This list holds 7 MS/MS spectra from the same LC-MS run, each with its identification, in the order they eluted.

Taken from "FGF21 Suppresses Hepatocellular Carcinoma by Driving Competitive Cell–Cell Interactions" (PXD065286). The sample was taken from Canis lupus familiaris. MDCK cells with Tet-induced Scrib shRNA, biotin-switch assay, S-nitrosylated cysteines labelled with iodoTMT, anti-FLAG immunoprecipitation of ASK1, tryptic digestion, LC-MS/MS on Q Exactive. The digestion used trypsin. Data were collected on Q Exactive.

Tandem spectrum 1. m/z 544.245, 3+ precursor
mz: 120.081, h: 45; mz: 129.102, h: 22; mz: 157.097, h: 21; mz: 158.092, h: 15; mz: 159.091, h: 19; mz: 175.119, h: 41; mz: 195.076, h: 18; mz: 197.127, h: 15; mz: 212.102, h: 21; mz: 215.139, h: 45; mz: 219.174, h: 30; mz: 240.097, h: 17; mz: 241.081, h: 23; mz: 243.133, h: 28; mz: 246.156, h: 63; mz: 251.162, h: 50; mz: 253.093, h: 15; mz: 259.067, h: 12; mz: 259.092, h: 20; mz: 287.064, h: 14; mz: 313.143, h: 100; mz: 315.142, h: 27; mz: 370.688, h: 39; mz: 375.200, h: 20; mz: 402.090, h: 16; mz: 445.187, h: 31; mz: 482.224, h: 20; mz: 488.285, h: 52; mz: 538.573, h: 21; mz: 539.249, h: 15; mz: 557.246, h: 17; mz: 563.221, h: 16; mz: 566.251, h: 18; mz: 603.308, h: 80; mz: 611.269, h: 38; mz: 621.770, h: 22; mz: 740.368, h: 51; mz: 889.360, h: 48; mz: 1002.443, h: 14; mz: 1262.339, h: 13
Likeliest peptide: QELEEIC[+45.9877]HDLEAR
Chance of being right: 0.90
Protein match: Myosin-9 (MYH9, Q258K2)
Peaks accounted for: 175.12 = y1 | 246.16 = y2 | 375.20 = y3 | 488.29 = y4 | 603.31 = y5 | 740.37 = y6 | 370.69 = y6^2 | 889.36 = y7 | 445.19 = y7^2 | 1002.44 = y8 | 566.25 = y9^2 | 158.09 = y1-NH3 | 557.25 = y9-H2O^2 | 621.77 = y10-H2O^2 | 240.10 = b2-H2O | 241.08 = b2-NH3 | 482.22 = b4-H2O | 611.27 = b5-H2O | 563.22 = b9-H2O^2 | 538.57 = parent-NH3^3 | 215.14 = int(EL-CO) | 243.13 = int(EL) | 253.09 = int(HD) | 259.07 = int(C[+45.9877]H-CO) | 259.09 = int(EE) | 287.06 = int(C[+45.9877]H) | 402.09 = int(C[+45.9877]HD)

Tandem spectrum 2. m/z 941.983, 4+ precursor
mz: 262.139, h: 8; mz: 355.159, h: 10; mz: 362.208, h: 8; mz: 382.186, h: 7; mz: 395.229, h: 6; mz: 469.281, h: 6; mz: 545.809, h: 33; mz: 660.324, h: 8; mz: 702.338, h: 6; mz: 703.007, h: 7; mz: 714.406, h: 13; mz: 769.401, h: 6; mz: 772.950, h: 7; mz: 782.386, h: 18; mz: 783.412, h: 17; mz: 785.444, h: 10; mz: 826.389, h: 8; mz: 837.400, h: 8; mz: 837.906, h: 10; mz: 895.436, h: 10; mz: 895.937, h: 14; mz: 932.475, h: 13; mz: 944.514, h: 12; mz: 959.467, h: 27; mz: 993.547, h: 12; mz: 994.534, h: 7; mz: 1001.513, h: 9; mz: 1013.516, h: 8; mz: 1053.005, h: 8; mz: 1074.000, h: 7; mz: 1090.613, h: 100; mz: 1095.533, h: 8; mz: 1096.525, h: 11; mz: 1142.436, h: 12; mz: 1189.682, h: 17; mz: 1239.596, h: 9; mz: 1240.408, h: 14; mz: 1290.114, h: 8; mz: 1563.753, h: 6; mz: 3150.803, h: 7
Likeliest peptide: FPHFATQAIHVGQEPEQWSSQAVVPPISLSTTFK
Chance of being right: 0.90
PTMs: none | Order not fixed by the main ion series: F1-H3, F4-I9, H10-E14, P15-E16, W18-A22, P26-I27, S28-T31, T32-K34
Peaks accounted for: 395.23 = y3 | 783.41 = y7 | 993.55 = y9 | 1090.61 = y10 | 545.81 = y10^2 | 1189.68 = y11 | 382.19 = b3 | 1013.52 = b9 | 1563.75 = b14 | 782.39 = b14^2 | 895.44 = b16^2 | 959.47 = b17^2 | 826.39 = b22^3 | 355.16 = int(QEP) | 895.94 = b16^2 M+1

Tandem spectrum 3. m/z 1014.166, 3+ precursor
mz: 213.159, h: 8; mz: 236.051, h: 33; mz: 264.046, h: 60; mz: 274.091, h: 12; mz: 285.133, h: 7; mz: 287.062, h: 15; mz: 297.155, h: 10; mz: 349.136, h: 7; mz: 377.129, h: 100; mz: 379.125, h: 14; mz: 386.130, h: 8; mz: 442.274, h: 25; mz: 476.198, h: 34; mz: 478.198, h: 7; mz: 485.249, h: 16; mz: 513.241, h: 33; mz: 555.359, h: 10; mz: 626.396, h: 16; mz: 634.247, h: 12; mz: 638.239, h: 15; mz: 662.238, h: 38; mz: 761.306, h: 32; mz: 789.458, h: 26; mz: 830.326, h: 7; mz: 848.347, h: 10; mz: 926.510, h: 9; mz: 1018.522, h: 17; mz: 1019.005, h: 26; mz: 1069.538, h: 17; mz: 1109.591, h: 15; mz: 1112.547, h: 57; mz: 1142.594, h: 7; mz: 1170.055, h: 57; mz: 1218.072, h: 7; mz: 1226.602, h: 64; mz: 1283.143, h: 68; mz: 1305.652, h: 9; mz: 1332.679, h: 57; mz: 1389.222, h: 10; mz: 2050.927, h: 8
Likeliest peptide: NC[+45.9877]IVLIDSTPYRQWYESHYALPLGR
Chance of being right: 0.90
Protein match: 40S ribosomal protein S8 (RPS8, A0A8P0PK90)
Peaks accounted for: 442.27 = y4 | 555.36 = y5 | 626.40 = y6 | 789.46 = y7 | 926.51 = y8 | 1142.59 = y10 | 1305.65 = y11 | 1112.55 = y18^2 | 1170.06 = y19^2 | 1226.60 = y20^2 | 1283.14 = y21^2 | 1332.68 = y22^2 | 1389.22 = y23^2 | 264.05 = b2 | 377.13 = b3 | 476.20 = b4 | 236.05 = a2 | 349.14 = a3 | 213.16 = int(IV) | 485.25 = int(HYAL)

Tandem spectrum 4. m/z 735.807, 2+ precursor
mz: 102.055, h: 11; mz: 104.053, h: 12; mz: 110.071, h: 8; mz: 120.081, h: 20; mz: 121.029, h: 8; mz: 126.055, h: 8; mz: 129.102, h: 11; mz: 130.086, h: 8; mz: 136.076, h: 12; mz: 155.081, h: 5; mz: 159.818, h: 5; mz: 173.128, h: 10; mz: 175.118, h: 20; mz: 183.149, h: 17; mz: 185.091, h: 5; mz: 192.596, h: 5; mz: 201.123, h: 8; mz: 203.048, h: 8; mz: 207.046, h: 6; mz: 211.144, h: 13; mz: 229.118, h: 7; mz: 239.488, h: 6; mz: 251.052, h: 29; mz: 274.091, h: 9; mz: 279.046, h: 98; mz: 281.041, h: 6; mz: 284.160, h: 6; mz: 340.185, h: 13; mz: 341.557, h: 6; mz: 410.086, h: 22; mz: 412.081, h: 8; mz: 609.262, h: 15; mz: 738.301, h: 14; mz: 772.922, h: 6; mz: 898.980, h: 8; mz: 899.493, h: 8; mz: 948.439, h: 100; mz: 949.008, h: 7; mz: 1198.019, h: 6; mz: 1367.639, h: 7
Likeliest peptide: C[+45.9877]EMIPIEWVC[+45.9877]R
Chance of being right: 0.90
Peaks accounted for: 175.12 = y1 | 609.26 = y4 | 738.30 = y5 | 948.44 = y7 | 279.05 = b2 | 410.09 = b3 | 251.05 = a2 | 183.15 = int(IP-CO) | 211.14 = int(IP) | 340.19 = int(PIE) | 102.06 = immonium E | 104.05 = immonium M

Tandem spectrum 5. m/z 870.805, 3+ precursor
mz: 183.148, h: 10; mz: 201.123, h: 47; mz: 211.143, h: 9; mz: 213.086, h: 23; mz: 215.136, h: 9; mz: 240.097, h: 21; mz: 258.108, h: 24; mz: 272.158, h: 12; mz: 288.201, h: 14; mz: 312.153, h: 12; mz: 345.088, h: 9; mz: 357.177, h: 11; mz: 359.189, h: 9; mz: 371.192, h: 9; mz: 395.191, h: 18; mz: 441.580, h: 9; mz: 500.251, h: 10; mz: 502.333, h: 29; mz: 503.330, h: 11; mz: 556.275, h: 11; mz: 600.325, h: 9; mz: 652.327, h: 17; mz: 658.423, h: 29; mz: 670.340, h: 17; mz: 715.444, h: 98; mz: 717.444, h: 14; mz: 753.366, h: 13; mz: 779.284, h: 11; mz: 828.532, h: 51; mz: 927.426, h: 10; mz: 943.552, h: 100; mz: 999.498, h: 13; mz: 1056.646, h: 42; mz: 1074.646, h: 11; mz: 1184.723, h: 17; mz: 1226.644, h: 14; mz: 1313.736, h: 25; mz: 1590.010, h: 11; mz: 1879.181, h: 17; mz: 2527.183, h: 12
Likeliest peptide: TVASPDVTVEQAVEQIDIGGVTLLR
Chance of being right: 0.99
PTMs: none | Order not fixed by the main ion series: T1-V2, P5-V7, T8-E10, Q11-V13, E14-Q15, G20-V21, T22-L23, L24-R25
Peaks accounted for: 288.20 = y2 | 502.33 = y4 | 658.42 = y6 | 715.44 = y7 | 828.53 = y8 | 943.55 = y9 | 1056.65 = y10 | 1313.74 = y12 | 201.12 = b2 | 272.16 = b3 | 359.19 = b4 | 670.34 = b7 | 999.50 = b10 | 652.33 = b7-H2O | 753.37 = b8-H2O | 213.09 = int(PD) | 240.10 = int(EQ-H2O) | 258.11 = int(EQ) | 312.15 = int(PDV) | 357.18 = int(VEQ) | 371.19 = int(EQI)

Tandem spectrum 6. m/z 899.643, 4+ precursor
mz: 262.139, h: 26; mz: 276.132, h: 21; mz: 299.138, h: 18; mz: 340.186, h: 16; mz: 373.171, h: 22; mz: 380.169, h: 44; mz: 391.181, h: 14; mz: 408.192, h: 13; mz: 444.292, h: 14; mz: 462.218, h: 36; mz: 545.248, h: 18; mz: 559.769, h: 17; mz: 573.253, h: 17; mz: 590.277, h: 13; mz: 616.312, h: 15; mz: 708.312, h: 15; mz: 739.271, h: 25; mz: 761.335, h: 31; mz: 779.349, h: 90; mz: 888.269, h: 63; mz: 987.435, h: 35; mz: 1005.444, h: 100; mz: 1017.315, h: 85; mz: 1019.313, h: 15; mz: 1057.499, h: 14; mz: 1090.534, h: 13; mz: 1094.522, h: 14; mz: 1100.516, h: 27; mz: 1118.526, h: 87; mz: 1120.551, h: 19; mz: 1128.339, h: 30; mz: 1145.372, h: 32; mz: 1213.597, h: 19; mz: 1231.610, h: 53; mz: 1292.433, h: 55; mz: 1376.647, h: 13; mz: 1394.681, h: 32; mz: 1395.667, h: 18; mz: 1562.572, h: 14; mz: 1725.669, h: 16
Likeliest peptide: HPYFYAPELLYYANKYNGVFQEC[+45.9877]C[+45.9877]QAEDK
Chance of being right: 0.90
Protein match: Albumin (ALB, P02769)
Peaks accounted for: 262.14 = y2 | 391.18 = y3 | 462.22 = y4 | 590.28 = y5 | 739.27 = y6 | 888.27 = y7 | 1017.32 = y8 | 1145.37 = y9 | 1292.43 = y10 | 1562.57 = y13 | 545.25 = b4 | 708.31 = b5 | 779.35 = b6 | 1005.44 = b8 | 1118.53 = b9 | 559.77 = b9^2 | 1231.61 = b10 | 616.31 = b10^2 | 1394.68 = b11 | 373.17 = y3-H2O | 573.25 = y5-NH3 | 1128.34 = y9-NH3 | 380.17 = b3-H2O | 761.34 = b6-H2O | 987.44 = b8-H2O | 1100.52 = b9-H2O | 1213.60 = b10-H2O | 1094.52 = b18-NH3^2 | 1090.53 = a9 | 276.13 = int(FQ) | 340.19 = int(PEL) | 408.19 = int(PYF)

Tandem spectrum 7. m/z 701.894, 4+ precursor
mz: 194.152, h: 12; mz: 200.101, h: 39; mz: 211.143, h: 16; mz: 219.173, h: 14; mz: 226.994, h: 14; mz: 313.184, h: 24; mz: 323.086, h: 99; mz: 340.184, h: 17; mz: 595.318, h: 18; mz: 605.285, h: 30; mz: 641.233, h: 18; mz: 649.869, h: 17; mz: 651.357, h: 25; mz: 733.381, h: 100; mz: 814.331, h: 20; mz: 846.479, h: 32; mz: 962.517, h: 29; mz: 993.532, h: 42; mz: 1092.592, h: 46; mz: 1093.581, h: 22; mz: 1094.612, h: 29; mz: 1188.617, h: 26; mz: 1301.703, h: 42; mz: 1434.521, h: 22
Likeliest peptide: AQLVVIAHDVDPIELVVFLPALC[+45.9877]RK
Chance of being right: 0.90
Peaks accounted for: 733.38 = y6 | 993.53 = y8 | 1092.59 = y9 | 200.10 = b2 | 313.18 = b3 | 340.18 = int(PIE)